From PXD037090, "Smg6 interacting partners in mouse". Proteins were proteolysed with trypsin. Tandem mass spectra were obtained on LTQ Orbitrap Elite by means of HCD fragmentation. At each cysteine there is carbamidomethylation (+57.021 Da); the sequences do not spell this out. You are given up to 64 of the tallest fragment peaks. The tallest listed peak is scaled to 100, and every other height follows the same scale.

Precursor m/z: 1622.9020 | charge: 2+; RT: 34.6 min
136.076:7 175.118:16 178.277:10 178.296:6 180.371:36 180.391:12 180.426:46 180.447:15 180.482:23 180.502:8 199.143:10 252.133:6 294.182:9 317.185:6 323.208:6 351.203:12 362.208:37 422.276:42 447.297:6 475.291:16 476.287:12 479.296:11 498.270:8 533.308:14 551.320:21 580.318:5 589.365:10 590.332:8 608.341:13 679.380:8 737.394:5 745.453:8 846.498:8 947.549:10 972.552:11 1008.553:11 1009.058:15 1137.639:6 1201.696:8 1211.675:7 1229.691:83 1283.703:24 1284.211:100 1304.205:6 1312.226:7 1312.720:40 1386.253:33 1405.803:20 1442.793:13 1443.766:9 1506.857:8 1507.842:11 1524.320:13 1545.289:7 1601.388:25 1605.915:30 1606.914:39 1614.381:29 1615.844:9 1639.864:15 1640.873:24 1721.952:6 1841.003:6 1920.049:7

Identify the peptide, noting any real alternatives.
* VVYIFGPPVKEPPTDVTPTFLTTGVLSTLR: confident

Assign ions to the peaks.
136.08  Imm-Y
175.12  y1
199.14  b2
252.13  internal GPP
294.18  internal PPV
351.20  internal GPPV
362.21  b3
422.28  internal PPVK
447.30  a4
475.29  b4
476.29  y4
551.32  internal PPVKE
589.37  y5
679.38  b6
745.45  y7
846.50  y8
947.55  y9
972.55  b9
1008.55  y19++
1009.06  y19++ M+1
1201.70  a11
1211.68  b11-H2O
1229.69  b11
1283.70  y24++
1312.23  y25++
1405.80  y13
1506.86  y14
1605.92  y15
1606.91  y15 M+1
1614.38  precursor-NH3++
1639.86  b15
1640.87  b15 M+1

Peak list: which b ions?
b2, b3, b4, b6, b9, b11 and b15.